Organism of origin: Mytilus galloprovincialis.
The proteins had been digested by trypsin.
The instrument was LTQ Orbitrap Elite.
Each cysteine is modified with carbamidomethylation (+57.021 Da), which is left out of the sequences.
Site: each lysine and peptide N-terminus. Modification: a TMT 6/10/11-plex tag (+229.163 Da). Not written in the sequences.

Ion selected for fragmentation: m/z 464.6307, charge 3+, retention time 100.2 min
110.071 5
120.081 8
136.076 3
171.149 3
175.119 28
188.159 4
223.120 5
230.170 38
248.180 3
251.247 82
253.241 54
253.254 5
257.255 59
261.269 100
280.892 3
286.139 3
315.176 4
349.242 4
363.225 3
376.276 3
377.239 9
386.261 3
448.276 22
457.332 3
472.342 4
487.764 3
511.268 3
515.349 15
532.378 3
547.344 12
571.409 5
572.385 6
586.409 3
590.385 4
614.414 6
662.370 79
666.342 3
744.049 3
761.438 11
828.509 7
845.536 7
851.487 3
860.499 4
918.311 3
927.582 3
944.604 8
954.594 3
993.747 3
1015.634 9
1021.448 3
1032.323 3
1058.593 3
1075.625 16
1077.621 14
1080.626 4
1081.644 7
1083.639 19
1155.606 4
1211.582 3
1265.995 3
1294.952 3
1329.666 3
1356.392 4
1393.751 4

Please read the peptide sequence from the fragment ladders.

From precursor m/z 464.6307 and charge 3+, the neutral mass comes to 1390.870 Da.

Take water plus a proton (19.018) as the start and read the y series from the C-terminus:
y1 175.119: +156.101 = R
y2 532.378: +357.259 = K(+229.16)
y ion 845.536: +313.158 = a gap, not read here
y ion 944.604: +99.068 = V
y ion 1015.634: +71.030 = A
From the end of the y ladder to the whole peptide (MH+): 376.24 = F with the terminal +229.16

b ladder as read from the N-terminus, with a proton (1.007) as the base:
b1 377.239: +376.232 = F with the terminal +229.16
b2 448.276: +71.037 = A
b3 547.344: +99.068 = V
b4 662.370: +115.026 = D
b5 761.438: +99.068 = V
b6 860.499: +99.061 = V
What remains between the final b ion and the whole peptide (MH+, less water)? 513.37 = a gap that fits K(+229.16) + R (order open)

Answer: the peptide is FAVDVVKR, with calculated mass 1390.870 Da.

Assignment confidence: high, 99%
Annotation: y1 = 175.12, y2 = 532.38, y5 = 845.54, y6 = 944.60, y7 = 1015.63, b1 = 377.24, b2 = 448.28, b3 = 547.34, b4 = 662.37, b5 = 761.44, b6 = 860.50, y2-NH3 = 515.35, y3-NH3 = 614.41, y5-NH3 = 828.51, y6-NH3 = 927.58, a1 = 349.24, int AVD = 286.14, immonium F = 120.08, cleaved tag = 230.17